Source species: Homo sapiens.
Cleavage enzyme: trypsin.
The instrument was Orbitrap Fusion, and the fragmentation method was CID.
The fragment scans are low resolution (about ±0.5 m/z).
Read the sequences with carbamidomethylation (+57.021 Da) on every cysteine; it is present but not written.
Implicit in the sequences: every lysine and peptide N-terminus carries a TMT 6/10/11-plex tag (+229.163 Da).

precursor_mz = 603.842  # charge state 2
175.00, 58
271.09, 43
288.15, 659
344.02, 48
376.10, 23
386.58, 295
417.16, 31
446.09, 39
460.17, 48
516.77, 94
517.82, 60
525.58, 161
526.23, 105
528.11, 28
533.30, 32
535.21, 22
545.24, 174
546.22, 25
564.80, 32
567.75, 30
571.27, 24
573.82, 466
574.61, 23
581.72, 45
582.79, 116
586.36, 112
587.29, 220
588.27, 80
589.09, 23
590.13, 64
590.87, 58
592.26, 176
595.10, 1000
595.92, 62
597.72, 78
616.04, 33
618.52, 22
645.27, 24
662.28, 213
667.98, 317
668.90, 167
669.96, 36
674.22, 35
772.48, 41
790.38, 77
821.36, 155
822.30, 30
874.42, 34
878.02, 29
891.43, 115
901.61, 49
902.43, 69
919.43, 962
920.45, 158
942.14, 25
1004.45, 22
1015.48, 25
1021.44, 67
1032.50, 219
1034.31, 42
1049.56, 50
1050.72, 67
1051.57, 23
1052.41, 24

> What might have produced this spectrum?
RFEQELR
Estimated confidence: 0.98

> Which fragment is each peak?
175.00,y1
271.09,y2-17
288.15,y2
417.16,y3
516.77,b6^2
533.30,b2
545.24,y4
546.22,y4 isotope
595.10,prec-18^2
645.27,b3-17
662.28,b3
674.22,y5
790.38,b4
821.36,y6
822.30,y6 isotope
891.43,a5
902.43,b5-17
919.43,b5
920.45,b5 isotope
1015.48,b6-17
1032.50,b6